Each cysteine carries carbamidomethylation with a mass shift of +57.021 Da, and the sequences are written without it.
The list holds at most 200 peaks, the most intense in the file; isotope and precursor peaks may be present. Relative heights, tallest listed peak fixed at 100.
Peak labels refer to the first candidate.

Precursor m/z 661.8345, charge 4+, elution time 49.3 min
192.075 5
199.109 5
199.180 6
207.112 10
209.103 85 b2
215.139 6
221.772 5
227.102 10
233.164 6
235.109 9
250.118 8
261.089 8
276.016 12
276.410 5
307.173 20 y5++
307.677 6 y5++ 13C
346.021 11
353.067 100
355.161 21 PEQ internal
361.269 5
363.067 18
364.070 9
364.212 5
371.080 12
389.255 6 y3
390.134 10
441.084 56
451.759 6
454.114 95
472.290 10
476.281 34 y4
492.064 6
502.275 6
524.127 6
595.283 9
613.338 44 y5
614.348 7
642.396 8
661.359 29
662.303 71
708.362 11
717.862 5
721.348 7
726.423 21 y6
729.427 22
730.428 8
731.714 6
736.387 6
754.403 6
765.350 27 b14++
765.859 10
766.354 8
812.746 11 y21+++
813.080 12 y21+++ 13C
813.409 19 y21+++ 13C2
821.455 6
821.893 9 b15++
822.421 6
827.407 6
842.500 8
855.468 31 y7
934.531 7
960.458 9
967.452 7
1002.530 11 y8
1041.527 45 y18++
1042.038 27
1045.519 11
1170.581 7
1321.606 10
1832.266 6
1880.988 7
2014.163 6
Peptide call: HAPEQPGIRDSPEDLFELHSTLR (90%)
PTMs: none
Formula: C115H178N34O38
Cleavages seen: 9 of 22
From protein: Cyclic phosphodiesterase-like protein (TGGT1_249780, S7V0M9)
Position in protein: 171-193
Taxon: Toxoplasma gondii

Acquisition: This one is from Toxoplasma gondii GT1. Proteins were cut into peptides with trypsin. The experiment used Q Exactive Plus as its mass spectrometer.